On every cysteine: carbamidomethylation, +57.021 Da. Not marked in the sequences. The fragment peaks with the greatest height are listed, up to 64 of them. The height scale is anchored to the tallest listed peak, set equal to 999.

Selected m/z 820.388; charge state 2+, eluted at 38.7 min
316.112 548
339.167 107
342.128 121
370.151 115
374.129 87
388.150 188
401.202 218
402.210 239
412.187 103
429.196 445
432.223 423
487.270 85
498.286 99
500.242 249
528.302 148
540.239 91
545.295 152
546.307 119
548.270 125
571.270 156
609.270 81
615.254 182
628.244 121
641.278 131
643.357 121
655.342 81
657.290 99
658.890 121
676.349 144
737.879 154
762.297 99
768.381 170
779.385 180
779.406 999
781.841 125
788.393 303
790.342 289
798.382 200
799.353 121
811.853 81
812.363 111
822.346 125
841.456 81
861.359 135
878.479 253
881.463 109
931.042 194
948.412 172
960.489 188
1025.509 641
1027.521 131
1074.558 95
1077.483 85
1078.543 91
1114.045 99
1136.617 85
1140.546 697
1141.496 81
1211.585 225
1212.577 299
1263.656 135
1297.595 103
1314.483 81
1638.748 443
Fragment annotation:
mz,ion
432.223,y_4
545.295,y_5
779.406,y_7
878.479,y_8
1025.509,y_9
1140.546,y_10
1211.585,y_11
316.112,b_3
429.196,b_4
500.242,b_5
615.254,b_6
762.297,b_7
861.359,b_8
948.412,b_9
401.202,a_4
Candidate: GEEIADM[Oxidation]VSFLAGER (confidence 99%)
Modified residues: oxidation on M7
Calculated mass: 1638.7559 Da
Intensity explained: 44%
From protein: Acetoacetyl-CoA reductase (CCNA_00545, A0A0H3C629)
Residues: 208-222
Protein's organism: Caulobacter vibrioides
Observed mass: 1638.761 Da
Order not fixed by the main ion series: G1-E3, A12-R15

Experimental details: The sample was prepared from Caulobacter vibrioides NA1000. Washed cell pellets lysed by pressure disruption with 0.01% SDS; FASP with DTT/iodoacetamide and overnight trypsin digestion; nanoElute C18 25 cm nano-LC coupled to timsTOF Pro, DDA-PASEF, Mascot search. The sample: strain: NA1000; material: whole cells. Protein digestion was performed with trypsin. Spectrometer: timsTOF Pro.